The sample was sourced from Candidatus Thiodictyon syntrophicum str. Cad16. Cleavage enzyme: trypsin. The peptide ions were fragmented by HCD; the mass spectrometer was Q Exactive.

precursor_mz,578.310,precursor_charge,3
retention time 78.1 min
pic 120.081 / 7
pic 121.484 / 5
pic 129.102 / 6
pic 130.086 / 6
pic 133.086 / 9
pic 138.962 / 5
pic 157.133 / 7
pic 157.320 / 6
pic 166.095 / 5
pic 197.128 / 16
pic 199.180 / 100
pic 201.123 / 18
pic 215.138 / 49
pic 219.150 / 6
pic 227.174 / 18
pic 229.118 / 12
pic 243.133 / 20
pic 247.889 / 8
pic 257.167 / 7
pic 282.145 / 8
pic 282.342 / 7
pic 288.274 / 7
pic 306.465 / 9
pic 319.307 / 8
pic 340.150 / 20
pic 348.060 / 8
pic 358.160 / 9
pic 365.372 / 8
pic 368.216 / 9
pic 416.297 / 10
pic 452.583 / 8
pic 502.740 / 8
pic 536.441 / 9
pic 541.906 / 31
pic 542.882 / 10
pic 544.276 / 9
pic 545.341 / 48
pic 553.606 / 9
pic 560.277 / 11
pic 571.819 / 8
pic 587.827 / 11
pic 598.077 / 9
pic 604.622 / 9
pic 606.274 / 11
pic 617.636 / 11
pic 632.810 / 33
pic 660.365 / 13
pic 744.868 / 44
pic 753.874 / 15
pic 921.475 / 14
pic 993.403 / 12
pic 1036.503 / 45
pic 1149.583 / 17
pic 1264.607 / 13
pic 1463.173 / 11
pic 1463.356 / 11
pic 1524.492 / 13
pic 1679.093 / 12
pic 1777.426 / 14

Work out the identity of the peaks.
- 416.30: y3 +RLK
- 545.34: y4 +E
- 660.37: y5 +D
- 921.48: y7 +NF
- 1036.50: y8 +D
- 1149.58: y9 +I
- 1264.61: y10 +D
- 632.81: y10(2+)
- 753.87: y12(2+) +EI
- 227.17: b2 +LL
- 129.10: y1-H2O
- 130.09: y1-NH3
- 744.87: y12-H2O(2+)
- 199.18: a2
- 201.12: internal ID-CO
- 215.14: internal LE-CO
- 229.12: internal ID
- 243.13: internal LE
- 340.15: internal EID-H2O
- 358.16: internal EID
- 120.08: imm(F)

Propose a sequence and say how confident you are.
LLEIDIDNFDERLK
P(correct): 99%

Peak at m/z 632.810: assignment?
It is y10(2+) at m/z 632.810: the last 10 residues (DIDNFDERLK), charge 2+.

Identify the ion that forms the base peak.
The peak at m/z 199.180 belongs to a2, i.e. the first 2 residues (LL), charge 1+, minus CO.

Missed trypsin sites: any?
1 skipped, after R12.

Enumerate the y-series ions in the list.
y3, y4, y5, y7, y8, y9, y10 and y12.